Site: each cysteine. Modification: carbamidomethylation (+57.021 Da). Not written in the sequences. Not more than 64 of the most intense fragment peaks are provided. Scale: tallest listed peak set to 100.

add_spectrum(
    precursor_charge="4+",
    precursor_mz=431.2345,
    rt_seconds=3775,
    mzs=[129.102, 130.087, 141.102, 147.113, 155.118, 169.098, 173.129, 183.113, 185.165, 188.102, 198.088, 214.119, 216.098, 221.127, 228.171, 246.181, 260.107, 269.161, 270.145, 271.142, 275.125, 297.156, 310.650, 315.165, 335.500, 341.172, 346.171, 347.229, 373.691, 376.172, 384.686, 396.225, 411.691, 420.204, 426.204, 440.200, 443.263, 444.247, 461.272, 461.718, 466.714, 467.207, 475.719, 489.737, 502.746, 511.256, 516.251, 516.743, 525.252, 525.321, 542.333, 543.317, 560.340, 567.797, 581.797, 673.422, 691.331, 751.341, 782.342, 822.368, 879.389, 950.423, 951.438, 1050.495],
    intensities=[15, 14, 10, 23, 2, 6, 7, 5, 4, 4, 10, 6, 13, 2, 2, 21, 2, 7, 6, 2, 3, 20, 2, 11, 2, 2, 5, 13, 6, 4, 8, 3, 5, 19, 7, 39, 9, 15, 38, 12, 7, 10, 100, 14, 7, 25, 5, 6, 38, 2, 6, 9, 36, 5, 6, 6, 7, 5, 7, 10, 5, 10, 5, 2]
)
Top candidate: APTFHHMQVLVNTVK
How sure: 99%
Modifications: none; Explained intensity: 71%; Bond coverage: 11 of 14; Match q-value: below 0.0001; Protein: Vitellogenin (NEMVEDRAFT_v1g205229, A7S177); Observed mass: 1720.909 Da
Annotation: 129.102 -> y1-H2O+; 130.087 -> y1-NH3+; 141.102 -> a2+; 147.113 -> y1+; 169.098 -> b2+; 188.102 -> int(NT-CO); 198.088 -> int(NT-H2O); 214.119 -> int(VN); 216.098 -> int(NT); 228.171 -> y2-H2O+; 246.181 -> y2+; 260.107 -> int(MQ); 270.145 -> b3+; 275.125 -> int(HH); 297.156 -> int(VNT-H2O); 315.165 -> int(VNT); 346.171 -> b6++; 347.229 -> y3+; 411.691 -> b7++; 443.263 -> y4-H2O+; 444.247 -> y4-NH3+; 461.272 -> y4+; 466.714 -> b8-H2O++; 467.207 -> b8-NH3++; 475.719 -> b8++; 516.251 -> b9-H2O++; 516.743 -> b9-NH3++; 525.252 -> b9++; 542.333 -> y5-H2O+; 543.317 -> y5-NH3+; 560.340 -> y5+; 581.797 -> b10++; 673.422 -> y6+; 691.331 -> b6+; 822.368 -> b7+; 950.423 -> b8+

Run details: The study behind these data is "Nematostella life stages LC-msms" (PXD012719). Sample origin: Nematostella vectensis. Digestion: trypsin. Acquisition: HCD on Q Exactive.